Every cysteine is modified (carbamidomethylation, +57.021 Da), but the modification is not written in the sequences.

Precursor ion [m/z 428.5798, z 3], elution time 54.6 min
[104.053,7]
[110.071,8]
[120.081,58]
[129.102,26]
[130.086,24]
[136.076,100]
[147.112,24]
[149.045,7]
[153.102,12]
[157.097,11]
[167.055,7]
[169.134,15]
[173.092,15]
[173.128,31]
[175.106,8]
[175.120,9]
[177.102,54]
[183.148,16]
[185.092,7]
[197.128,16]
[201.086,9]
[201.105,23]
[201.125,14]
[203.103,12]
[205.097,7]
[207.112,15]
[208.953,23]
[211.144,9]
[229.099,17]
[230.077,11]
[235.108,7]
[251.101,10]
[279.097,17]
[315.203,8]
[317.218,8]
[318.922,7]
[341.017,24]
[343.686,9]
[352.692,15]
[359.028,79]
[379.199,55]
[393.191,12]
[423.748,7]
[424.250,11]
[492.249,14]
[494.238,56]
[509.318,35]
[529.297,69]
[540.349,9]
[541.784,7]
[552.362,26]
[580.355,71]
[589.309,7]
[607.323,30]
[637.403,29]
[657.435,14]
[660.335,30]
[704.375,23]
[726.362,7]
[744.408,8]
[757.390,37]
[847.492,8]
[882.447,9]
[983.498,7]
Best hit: LRPAAAPLTSMR 99%
Modified residues: none
Calculated mass: 1282.7180 Da
Error: -0.3 ppm
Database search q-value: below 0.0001
Residues the ladder does not order: L1-A5, S10-M11
Interpreted peaks: y1 175.120 | y3 393.191 | y4 494.238 | y5 607.323 | y6 704.375 | y6^2+ 352.692 | b5 509.318 | b6 580.355 | y5-18 589.309 | y6-18^2+ 343.686 | a6 552.362 | imm. M 104.053

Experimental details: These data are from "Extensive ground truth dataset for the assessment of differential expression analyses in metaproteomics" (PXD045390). Peptides were produced with trypsin as the protease. The fragmentation method was HCD, and the measurements were made on Orbitrap Exploris 480.